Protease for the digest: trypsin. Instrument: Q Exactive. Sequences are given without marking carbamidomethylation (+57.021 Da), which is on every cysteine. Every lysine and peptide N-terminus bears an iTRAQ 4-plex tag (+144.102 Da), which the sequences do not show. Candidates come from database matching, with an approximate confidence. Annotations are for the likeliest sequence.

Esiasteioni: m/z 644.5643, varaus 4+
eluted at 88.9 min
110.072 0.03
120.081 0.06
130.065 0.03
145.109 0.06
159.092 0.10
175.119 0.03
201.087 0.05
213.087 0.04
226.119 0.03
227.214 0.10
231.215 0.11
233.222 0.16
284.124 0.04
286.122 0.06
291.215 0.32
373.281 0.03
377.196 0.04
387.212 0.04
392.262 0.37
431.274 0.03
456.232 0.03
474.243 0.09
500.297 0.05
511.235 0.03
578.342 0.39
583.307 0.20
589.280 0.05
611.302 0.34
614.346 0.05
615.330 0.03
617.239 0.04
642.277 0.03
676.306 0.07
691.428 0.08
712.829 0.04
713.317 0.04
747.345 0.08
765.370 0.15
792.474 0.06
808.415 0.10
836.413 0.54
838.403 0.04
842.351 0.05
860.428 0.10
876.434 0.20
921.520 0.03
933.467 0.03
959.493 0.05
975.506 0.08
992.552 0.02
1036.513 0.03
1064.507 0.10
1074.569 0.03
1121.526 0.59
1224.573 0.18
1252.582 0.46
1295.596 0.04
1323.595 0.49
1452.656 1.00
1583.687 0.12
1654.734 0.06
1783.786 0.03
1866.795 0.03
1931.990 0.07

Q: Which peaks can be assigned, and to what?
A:
m/z 291.215: y1
m/z 392.262: y2
m/z 578.342: y3
m/z 691.428: y4
m/z 792.474: y5
m/z 921.520: y6
m/z 992.552: y7
m/z 474.243: b4
m/z 611.302: b5
m/z 765.370: b7
m/z 836.413: b8
m/z 933.467: b9
m/z 1064.507: b10
m/z 1121.526: b11
m/z 1323.595: b13
m/z 1452.656: b14
m/z 1583.687: b15
m/z 1654.734: b16
m/z 1783.786: b17
m/z 456.232: b4-H2O
m/z 1866.795: b18-H2O
m/z 583.307: a5
m/z 808.415: a8
m/z 1036.513: a10
m/z 201.087: internal AE
m/z 226.119: internal PGA
m/z 286.122: internal PMG
m/z 511.235: internal PGAPMG
m/z 617.239: internal PMGMAE
m/z 110.072: imm H
m/z 159.092: imm W
m/z 145.109: intact tag

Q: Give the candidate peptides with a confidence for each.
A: ANSGHPGAPMGMAEMAETLWTK
Estimated confidence: 99%
Likely co-fragmented peptide: AGNLNFDVVIASPDAMR (3+, m/z 645.34): y1 175.119, y3 377.196, b3 387.212, b4 500.297, y5 589.280, y6 676.306, y7 747.345, y8 860.428, b7 876.434, y9 959.493, b8 975.506, b9 1074.569